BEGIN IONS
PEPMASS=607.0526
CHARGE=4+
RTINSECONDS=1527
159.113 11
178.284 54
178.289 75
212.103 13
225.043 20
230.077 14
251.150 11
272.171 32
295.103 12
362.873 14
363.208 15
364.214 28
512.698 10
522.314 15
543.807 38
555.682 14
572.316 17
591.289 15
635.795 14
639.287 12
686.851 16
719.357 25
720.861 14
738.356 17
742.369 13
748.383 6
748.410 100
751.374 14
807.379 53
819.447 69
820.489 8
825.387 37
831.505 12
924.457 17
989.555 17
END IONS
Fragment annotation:
212.103 → int(GPG)
230.077 → int(DN)
251.150 → int(HI)
272.171 → y2
362.873 → y10+++
363.208 → y10+++ M+1
522.314 → y4
543.807 → y10++
572.316 → y11++
591.289 → b6
639.287 → int(PHGAEF)
686.851 → y13++
738.356 → b7
742.369 → y14-H2O++
748.410 → y6
751.374 → y14++
807.379 → b8-H2O
819.447 → y7
825.387 → b8
924.457 → b9
989.555 → y9
Peptide: VPHGAEFSVEDNGPGIAPEHIPR, probability 0.99
Elemental formula: C107H161N31O34
Cleavages seen: 12 of 22
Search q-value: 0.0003
Neutral mass: 2424.181 Da
Order not shown by the fragments: V1-E6, D11-N12, G15-I16, P18-E19, H20-I21, P22-R23

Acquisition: This one is from Escherichia coli. Sample details: run type: fraction series; strain: K12; material: affinity pull-down eluate from cell lysate; genotype: SPA-tagged yacL; treatment: anti-FLAG pull-down, bait YacL; extract: sulfo-SDA crosslinked tryptic peptides, peptide size exclusion fraction; fraction: SEC fraction 07. Peptides were produced with trypsin as the protease. Source instrument: Orbitrap Fusion Lumos.